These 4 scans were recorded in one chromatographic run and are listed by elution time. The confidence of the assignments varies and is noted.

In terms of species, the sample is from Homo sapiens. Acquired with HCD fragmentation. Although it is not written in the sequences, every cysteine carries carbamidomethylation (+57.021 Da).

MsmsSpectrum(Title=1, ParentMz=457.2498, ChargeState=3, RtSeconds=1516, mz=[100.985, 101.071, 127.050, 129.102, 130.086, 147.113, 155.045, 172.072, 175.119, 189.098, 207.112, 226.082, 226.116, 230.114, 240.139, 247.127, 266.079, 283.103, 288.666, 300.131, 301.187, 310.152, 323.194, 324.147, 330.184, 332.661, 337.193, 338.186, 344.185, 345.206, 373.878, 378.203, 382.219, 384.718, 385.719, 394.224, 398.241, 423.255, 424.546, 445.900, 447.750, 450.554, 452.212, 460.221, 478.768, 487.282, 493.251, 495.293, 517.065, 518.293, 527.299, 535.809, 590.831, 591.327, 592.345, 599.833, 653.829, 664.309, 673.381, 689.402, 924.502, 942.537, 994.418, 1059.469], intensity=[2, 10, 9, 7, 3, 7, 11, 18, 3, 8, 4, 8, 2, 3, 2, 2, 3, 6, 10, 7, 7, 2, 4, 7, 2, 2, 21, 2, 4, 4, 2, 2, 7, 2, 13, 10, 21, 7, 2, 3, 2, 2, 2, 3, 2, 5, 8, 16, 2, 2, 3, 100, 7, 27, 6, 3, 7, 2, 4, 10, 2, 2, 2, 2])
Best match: GNQPQRPPPPPGK
Confidence: 0.99
Protein match: Basic salivary proline-rich protein 4 (PRB4, P10163)
Species: Homo sapiens
Precursor neutral mass: 1368.728 Da
Interpreted peaks:
imm Q 101.071
y1-H2O+ 129.102
y1-NH3+ 130.086
y1+ 147.113
b2-NH3+ 155.045
b2+ 172.072
b3-NH3+ 283.103
b3+ 300.131
y3+ 301.187
b6-NH3++ 332.661
y7++ 345.206
int PQR 382.219
y4+ 398.241
y8++ 423.255
y9-NH3++ 478.768
y9++ 487.282
y5+ 495.293
y10-NH3++ 527.299
y10++ 535.809
y11-NH3++ 591.327
y6+ 592.345
y11++ 599.833
int PQRPPP 673.381
y7+ 689.402

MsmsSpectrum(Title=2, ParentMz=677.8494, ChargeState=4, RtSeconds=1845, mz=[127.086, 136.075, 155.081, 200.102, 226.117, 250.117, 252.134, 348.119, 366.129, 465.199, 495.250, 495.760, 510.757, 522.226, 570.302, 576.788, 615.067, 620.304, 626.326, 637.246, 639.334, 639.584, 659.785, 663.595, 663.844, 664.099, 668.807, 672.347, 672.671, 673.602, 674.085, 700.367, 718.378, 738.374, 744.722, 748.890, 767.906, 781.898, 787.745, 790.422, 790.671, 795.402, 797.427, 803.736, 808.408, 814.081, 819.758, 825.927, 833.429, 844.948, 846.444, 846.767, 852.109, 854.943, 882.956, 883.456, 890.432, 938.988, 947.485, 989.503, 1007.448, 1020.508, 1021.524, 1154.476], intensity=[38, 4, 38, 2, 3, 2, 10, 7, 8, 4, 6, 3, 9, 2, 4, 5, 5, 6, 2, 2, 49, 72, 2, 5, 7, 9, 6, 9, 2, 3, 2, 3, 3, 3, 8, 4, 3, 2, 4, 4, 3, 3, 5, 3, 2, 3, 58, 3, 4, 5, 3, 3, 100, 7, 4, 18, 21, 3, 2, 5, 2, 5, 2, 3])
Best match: GPPPQGGNKPQGPPPPGKPQGPPPQGDK
Confidence: 0.90
Precursor neutral mass: 2707.368 Da
Interpreted peaks:
a2+ 127.086
b2+ 155.081
int PQ 226.117
b3+ 252.134
y10++ 510.757
y25++++ 615.067
y26++++ 639.334
y26++++ isotope 639.584
y27++++ 663.595
y27++++ isotope 663.844
y27++++ 2nd isotope 664.099
prec-NH3++++ 673.602
y14++ 700.367
y7+ 738.374
y23+++ 744.722
y15++ 748.890
y8+ 795.402
y16++ 797.427
y25+++ 819.758
y17++ 825.927
b9+ 833.429
b18++ 844.948
y26+++ 852.109
y10+ 1020.508

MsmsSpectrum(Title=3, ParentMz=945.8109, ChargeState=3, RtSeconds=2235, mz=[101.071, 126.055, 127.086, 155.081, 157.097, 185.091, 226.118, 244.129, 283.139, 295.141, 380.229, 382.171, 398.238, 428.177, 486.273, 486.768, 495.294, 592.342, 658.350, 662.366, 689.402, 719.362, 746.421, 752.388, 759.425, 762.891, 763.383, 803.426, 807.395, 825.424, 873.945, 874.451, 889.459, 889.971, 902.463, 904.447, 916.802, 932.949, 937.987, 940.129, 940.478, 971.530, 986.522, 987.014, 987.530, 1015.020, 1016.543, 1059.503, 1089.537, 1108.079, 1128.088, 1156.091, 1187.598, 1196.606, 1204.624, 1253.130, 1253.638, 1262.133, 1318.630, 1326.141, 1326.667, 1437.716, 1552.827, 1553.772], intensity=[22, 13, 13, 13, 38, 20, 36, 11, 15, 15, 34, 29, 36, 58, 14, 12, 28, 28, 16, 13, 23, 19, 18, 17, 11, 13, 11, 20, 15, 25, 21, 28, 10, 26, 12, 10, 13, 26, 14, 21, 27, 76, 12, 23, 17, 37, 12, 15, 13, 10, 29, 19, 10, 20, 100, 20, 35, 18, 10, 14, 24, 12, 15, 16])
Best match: SGGQ[Deamidated]PPPGQPKGPPPPGQPKNGGQPPPGQP
Confidence: 0.80
Other candidates: SGGQPPPGQ[Deamidated]PKGPPPPGQPKNGGQPPPGQP (0.10)
Precursor neutral mass: 2834.411 Da
Interpreted peaks (best match):
imm Q 101.071
y2-H2O+ 226.118
y2+ 244.129
y3-H2O+ 283.139
int PKGP 380.229
b5+ 428.177
y17++ 825.424
y18++ 873.945
y18++ isotope 874.451
y19++ 902.463
y29+++ 916.802
prec-NH3+++ 940.129
y21++ 1015.020
y11-NH3+ 1059.503
b12+ 1089.537
y24++ 1156.091
y25++ 1204.624
y26++ 1253.130
y26++ isotope 1253.638

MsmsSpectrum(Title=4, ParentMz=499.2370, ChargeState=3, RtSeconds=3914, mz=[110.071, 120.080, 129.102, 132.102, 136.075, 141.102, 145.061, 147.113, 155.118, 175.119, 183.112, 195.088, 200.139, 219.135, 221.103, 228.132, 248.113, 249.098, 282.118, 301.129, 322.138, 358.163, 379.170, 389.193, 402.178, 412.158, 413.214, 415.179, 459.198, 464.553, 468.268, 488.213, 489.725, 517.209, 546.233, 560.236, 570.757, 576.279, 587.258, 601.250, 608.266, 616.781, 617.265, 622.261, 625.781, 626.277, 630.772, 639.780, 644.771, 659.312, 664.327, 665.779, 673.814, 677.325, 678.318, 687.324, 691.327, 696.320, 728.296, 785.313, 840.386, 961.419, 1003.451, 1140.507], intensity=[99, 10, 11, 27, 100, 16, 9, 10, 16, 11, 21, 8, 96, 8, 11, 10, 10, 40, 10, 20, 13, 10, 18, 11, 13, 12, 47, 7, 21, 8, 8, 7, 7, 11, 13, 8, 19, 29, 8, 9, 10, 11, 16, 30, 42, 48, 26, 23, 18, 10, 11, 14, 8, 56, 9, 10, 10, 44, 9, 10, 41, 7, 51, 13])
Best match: NLQHYYTYHGSL
Confidence: 0.99
Protein match: Carbonic anhydrase 6 (CA6, P23280)
Species: Homo sapiens
Precursor neutral mass: 1494.689 Da
Interpreted peaks:
imm H 110.071
y1+ 132.102
imm Y 136.075
int GS 145.061
int HG 195.088
a2+ 200.139
y2+ 219.135
b2+ 228.132
int HGS 282.118
int HY 301.129
int TYH 402.178
y4+ 413.214
int TYHG 459.198
y9++ 570.757
y5+ 576.279
y10-H2O++ 625.781
y10-NH3++ 626.277
b10-NH3++ 630.772
y6-H2O+ 659.312
y6+ 677.325
y11++ 691.327
y7+ 840.386
y8+ 1003.451
y9+ 1140.507